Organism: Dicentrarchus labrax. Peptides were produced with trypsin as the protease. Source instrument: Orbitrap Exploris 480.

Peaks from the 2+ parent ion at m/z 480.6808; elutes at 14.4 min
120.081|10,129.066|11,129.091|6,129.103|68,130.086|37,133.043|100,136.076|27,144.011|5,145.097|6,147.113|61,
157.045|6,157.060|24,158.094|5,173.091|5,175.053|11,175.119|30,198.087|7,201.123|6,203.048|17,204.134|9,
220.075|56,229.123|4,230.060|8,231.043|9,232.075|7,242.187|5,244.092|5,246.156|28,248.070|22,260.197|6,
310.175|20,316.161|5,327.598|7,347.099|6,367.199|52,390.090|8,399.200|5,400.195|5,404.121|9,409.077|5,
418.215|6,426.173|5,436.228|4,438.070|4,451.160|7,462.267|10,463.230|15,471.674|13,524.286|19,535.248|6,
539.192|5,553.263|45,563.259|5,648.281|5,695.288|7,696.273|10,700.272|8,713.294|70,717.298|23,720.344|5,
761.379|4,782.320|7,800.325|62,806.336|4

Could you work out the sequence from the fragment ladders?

Precursor (2+) at m/z 480.6808: neutral mass 959.347 Da.

y series (read from the C-terminus; start 19.018, water plus a proton):
y1 147.113: +128.095 = K
y2 310.175: +163.062 = Y
y3 367.199: +57.024 = G
y? 553.263: +186.064 = a gap that could be W, or A + D, or E + G
y? 713.294: +160.031 = C(+57.02)
y? 800.325: +87.031 = S
From the final y ion to the full peptide (MH+): 160.03 = C(+57.02)

What the steps support is C(+57.02)SC(+57.02)(186.064 Da)GYK; they leave the rest open.

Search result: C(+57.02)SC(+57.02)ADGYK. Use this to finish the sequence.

- AD: calculated 186.064, observed 186.064
Its calculated mass is 959.348 Da, and the precursor gives 959.347.

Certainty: 0.99
Assignments:
147.113,y1+
310.175,y2+
367.199,y3+
553.263,y5+
713.294,y6+
800.325,y7+
248.070,b2+
129.103,y1-H2O+
130.086,y1-NH3+
535.248,y5-H2O+
695.288,y6-H2O+
696.273,y6-NH3+
782.320,y7-H2O+
230.060,b2-H2O+
390.090,b3-H2O+
133.043,a1+
220.075,a2+
471.674,p-H2O++
232.075,internal C(+57.02)A
244.092,internal ADG
404.121,internal C(+57.02)ADG
136.076,imm Y